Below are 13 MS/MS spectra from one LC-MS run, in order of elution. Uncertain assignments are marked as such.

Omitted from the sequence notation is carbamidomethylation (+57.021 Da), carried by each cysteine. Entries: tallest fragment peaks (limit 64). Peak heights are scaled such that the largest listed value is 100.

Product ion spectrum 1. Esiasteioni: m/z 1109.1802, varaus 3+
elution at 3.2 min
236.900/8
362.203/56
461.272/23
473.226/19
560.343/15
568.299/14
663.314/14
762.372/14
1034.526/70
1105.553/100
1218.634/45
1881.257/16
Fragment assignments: 362.203 is y(3)+, 461.272 is y(4)+, 560.343 is y(5)+, 1034.526 is y(9)+, 1105.553 is y(10)+, 1218.634 is y(11)+, 473.226 is b(4)+, 568.299 is b(5)-H2O+
Top candidate: TLEEIGLDWHTNDDMSSYIADEMVVVSQK
How sure: 90%
Mods: none; Backbone bonds with an ion: 7 of 28

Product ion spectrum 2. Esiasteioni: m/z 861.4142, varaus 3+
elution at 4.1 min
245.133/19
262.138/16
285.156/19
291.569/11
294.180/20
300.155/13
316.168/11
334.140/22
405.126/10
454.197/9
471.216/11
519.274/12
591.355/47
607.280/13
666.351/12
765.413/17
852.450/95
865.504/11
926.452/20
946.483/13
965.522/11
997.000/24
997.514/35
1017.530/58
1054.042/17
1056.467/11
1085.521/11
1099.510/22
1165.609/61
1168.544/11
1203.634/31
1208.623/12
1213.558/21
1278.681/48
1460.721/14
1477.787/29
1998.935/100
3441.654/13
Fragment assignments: 294.180 is y(2)+, 591.355 is y(5)+, 1017.530 is y(9)+, 1203.634 is y(11)+, 1460.721 is y(13)+, 926.452 is y(16)++, 1998.935 is y(17)+, 300.155 is b(3)+, 471.216 is b(5)+, 454.197 is b(5)-NH3+, 285.156 is internal LNG
Top candidate: DALNGIM[Oxidation]DYLQESVGTHMPSIFK
How sure: 90%
Mods: oxidation on M7; Backbone bonds with an ion: 9 of 22

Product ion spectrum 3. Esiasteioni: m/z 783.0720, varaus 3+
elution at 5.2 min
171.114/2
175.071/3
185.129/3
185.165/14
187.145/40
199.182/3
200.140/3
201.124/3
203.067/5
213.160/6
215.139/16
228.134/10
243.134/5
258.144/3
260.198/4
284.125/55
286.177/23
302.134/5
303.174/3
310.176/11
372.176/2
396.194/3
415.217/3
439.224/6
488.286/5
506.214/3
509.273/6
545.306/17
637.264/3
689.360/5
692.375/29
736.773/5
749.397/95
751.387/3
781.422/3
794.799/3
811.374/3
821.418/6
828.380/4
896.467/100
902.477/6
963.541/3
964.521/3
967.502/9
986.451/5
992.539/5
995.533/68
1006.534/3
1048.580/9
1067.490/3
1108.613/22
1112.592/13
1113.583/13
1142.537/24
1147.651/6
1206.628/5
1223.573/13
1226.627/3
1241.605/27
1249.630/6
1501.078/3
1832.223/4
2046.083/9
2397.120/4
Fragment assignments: 310.176 is y(2)+, 1112.592 is y(9)+, 1249.630 is y(10)+, 781.422 is y(13)++, 902.477 is y(15)++, 2046.083 is y(17)+, 203.067 is b(2)+, 302.134 is b(3)+, 415.217 is b(4)+, 1048.580 is y(9)-CH4SO+, 284.125 is b(3)-H2O+, 175.071 is a(2)+
Top candidate: DSVLEELQALHPNM[Oxidation]LFALYK
How sure: 90%
Mods: oxidation on M14; Backbone bonds with an ion: 8 of 19

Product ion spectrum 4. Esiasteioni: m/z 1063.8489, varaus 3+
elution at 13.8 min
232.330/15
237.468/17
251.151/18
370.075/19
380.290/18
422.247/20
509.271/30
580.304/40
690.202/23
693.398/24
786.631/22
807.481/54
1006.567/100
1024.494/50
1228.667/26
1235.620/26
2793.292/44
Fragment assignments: 422.247 is y(4)+, 509.271 is y(5)+, 580.304 is y(6)+, 693.398 is y(7)+, 1006.567 is y(10)+
Top candidate: VSSATYITGDDDKDLASTDDIEALIASFGAK
How sure: 60%

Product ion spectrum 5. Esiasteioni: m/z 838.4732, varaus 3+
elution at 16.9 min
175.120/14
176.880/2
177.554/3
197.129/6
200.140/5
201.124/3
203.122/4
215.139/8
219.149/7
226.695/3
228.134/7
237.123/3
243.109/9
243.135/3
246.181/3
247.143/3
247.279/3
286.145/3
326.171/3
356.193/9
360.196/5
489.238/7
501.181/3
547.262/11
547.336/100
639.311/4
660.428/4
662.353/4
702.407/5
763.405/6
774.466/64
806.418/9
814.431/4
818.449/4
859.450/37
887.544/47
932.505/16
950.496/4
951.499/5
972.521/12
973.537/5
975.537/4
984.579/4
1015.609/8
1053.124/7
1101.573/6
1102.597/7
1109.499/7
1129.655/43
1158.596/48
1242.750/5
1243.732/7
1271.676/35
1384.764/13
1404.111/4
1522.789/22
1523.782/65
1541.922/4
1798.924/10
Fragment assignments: 175.120 is y(1)+, 547.336 is y(4)+, 660.428 is y(5)+, 774.466 is y(6)+, 887.544 is y(7)+, 1015.609 is y(8)+, 1129.655 is y(9)+, 1242.750 is y(10)+, 247.143 is b(2)+, 547.262 is b(4)+, 859.450 is b(7)+, 972.521 is b(8)+, 1101.573 is b(9)+, 1158.596 is b(10)+, 1271.676 is b(11)+, 1384.764 is b(12)+, 975.537 is b(17)-NH3++, 219.149 is a(2)+, 200.140 is internal LN-CO, 215.139 is internal IE-CO, 228.134 is internal LN, 243.109 is internal NQ, 243.135 is internal IE, 356.193 is internal LNQ
Top candidate: VFYHLQAIEGLLNQLNIPFKR
How sure: 99%
Mods: none; Backbone bonds with an ion: 14 of 20

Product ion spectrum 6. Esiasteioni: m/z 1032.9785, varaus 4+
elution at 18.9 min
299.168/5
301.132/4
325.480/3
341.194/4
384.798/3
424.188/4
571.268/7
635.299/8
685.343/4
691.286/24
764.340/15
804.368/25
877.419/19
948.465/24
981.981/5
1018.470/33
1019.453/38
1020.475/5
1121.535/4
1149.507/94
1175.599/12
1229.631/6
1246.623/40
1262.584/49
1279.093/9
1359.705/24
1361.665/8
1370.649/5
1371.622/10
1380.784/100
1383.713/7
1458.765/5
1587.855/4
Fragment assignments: 341.194 is y(3)+, 635.299 is y(5)+, 764.340 is y(6)+, 877.419 is y(7)+, 948.465 is y(8)+, 1175.599 is y(10)+, 1246.623 is y(11)+, 1359.705 is y(12)+, 1458.765 is y(13)+, 981.981 is y(17)++, 301.132 is b(2)+, 691.286 is b(5)+, 804.368 is b(6)+, 1018.470 is b(8)+, 1149.507 is b(9)+, 1262.584 is b(10)+
Top candidate: YHDQFIVDMIQGGAGTSTNMNM[Oxidation]NEVIANLALEYMGHK
How sure: 65%
Other candidates: YHDQFIVDMIQGGAGTSTNM[Oxidation]NMNEVIANLALEYMGHK [25%]
The fragments leave the site open.

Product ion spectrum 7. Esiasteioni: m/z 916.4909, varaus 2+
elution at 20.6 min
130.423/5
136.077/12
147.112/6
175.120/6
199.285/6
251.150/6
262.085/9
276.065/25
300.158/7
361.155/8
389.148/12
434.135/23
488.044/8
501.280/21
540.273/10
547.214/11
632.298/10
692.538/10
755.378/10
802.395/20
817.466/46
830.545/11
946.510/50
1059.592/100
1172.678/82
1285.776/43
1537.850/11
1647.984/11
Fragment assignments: 147.112 is y(1)+, 817.466 is y(7)+, 946.510 is y(8)+, 1059.592 is y(9)+, 1172.678 is y(10)+, 434.135 is b(4)+, 547.214 is b(5)+, 755.378 is b(7)-H2O+, 276.065 is internal CD, 389.148 is internal CDI
Top candidate: SACDILLLEEDLSLLK
How sure: 90%
Mods: only the fixed ones; Backbone bonds with an ion: 7 of 15

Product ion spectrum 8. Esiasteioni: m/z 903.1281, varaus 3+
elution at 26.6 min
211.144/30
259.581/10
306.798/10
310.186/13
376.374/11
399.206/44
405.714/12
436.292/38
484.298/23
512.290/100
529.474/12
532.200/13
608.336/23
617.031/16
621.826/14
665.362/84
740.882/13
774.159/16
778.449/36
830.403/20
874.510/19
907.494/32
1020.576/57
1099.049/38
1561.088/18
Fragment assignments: 608.336 is y(5)+, 665.362 is y(6)+, 778.449 is y(7)+, 907.494 is y(8)+, 1020.576 is y(9)+, 399.206 is b(4)+, 512.290 is b(5)+, 484.298 is a(5)+, 211.144 is internal PL
Top candidate: GMPLIPGVSSSSEVM[Oxidation]QALELGYNALK
How sure: 90%
Mods: oxidation on M15; Backbone bonds with an ion: 7 of 25

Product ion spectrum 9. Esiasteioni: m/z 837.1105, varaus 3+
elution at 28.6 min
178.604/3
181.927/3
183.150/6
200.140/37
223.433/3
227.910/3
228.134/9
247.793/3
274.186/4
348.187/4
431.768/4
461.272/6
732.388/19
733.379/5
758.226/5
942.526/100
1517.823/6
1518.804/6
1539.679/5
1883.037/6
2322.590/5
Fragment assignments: 348.187 is y(3)+, 461.272 is y(4)+, 732.388 is y(7)+, 942.526 is y(9)+, 228.134 is b(2)+, 200.140 is a(2)+
Top candidate: NIIDFFNKPMLAYPIEAALNSK
How sure: 90%
Mods: none; Backbone bonds with an ion: 5 of 21

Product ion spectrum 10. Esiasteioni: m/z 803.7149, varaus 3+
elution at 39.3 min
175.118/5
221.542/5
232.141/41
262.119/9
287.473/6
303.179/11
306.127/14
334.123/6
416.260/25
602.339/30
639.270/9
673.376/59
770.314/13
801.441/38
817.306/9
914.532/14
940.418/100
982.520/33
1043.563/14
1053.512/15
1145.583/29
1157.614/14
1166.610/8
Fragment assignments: 175.118 is y(1)+, 303.179 is y(2)+, 416.260 is y(3)+, 602.339 is y(4)+, 673.376 is y(5)+, 801.441 is y(6)+, 914.532 is y(7)+, 1043.563 is y(8)+, 1157.614 is y(9)+, 334.123 is b(2)+, 306.127 is a(2)+, 262.119 is internal FN
Top candidate: M[Oxidation]WSLDDVFNQNELQAWLQR
How sure: 98%
Mods: oxidation on M1; Backbone bonds with an ion: 10 of 18

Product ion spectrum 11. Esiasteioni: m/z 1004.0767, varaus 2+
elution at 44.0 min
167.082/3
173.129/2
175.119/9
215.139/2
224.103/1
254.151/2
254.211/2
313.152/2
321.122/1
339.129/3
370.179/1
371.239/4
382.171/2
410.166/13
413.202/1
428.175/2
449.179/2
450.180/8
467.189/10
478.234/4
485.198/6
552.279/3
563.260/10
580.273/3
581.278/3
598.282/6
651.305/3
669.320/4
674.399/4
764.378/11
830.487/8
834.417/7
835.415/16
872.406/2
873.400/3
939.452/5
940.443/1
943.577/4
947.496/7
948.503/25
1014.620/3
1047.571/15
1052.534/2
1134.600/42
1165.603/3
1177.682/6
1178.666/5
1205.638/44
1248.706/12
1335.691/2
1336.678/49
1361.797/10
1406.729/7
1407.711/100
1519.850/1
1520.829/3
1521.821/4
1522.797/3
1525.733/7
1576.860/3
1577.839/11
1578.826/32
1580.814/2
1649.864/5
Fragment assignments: 175.119 is y(1)+, 371.239 is y(3)+, 674.399 is y(6)+, 943.577 is y(9)+, 1014.620 is y(10)+, 1248.706 is y(12)+, 1361.797 is y(13)+, 1519.850 is y(15)+, 1576.860 is y(16)+, 830.487 is b(9)+, 1177.682 is b(12)+
Top candidate: GFILGSALAYALGVGFVPVR
How sure: 90%
Mods: none; Backbone bonds with an ion: 11 of 19

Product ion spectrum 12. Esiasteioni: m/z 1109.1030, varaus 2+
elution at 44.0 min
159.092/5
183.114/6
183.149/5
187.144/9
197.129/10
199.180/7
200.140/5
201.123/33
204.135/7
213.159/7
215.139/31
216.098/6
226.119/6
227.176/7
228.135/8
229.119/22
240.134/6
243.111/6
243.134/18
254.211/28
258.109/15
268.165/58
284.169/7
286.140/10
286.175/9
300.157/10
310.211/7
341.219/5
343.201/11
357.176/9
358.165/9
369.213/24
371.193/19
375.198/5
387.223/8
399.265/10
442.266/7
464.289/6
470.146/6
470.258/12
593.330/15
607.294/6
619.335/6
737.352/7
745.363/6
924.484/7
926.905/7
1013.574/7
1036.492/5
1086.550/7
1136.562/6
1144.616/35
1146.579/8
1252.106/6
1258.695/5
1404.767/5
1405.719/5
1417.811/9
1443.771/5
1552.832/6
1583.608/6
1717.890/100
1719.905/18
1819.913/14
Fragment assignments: 375.198 is y(3)+, 1144.616 is y(10)+, 1404.767 is y(12)+, 1717.890 is y(15)+, 286.175 is b(3)+, 399.265 is b(4)+, 268.165 is b(3)-H2O+, 286.140 is internal TPS, 341.219 is internal LLN
Top candidate: ATIITPSEFLGNLMQLLNNK
How sure: 90%
Mods: none; Backbone bonds with an ion: 6 of 19

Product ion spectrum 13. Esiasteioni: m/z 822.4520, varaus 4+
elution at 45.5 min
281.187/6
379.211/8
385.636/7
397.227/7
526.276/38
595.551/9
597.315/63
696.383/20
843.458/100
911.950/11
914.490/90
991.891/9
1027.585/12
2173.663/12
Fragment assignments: 379.211 is y(3)+, 526.276 is y(4)+, 597.315 is y(5)+, 696.383 is y(6)+, 843.458 is y(7)+, 914.490 is y(8)+, 1027.585 is y(9)+
Top candidate: ISQDGNLTSMLRFMVAGVLILLAFVAFFGR
How sure: 60%

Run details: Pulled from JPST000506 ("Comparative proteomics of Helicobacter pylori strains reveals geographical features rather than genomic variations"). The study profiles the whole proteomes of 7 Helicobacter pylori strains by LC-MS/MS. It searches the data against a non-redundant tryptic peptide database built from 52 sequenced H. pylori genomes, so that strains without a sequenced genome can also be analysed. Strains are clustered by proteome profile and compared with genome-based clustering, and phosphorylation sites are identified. Conditions of this sample: organism: Helicobacter pylori. Proteolytic enzyme: trypsin.